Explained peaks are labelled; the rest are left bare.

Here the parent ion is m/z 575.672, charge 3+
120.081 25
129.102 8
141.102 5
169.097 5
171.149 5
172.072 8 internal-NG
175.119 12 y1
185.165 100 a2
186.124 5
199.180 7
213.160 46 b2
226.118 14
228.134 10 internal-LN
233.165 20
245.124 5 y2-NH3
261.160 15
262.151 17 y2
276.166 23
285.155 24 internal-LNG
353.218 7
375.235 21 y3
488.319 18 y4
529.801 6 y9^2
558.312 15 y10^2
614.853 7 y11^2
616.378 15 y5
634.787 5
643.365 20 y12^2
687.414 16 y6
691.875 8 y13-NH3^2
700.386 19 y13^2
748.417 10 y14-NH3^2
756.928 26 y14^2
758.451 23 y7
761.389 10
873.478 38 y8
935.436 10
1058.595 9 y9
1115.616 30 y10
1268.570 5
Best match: VILNGLGK(+57.02)DAAQIISR
Match probability: 0.90
Modifications: carbamidomethylation on K8; Elemental formula: C75H133N23O23; Matched intensity: 74%; Bond coverage: 14 of 15; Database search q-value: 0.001; Species: Roseburia intestinalis; Neutral mass: 1723.994 Da; Order not fixed by the main ion series: V1-I2

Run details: Species of origin: Roseburia intestinalis L1-82. Conditions of this sample: strain: L1-82; genome: PRJNA30005; medium: YCFA with 0.5% glucose; time: mid-exponential phase. Cleaved with trypsin. Tandem mass spectra were obtained on Q Exactive by means of HCD fragmentation.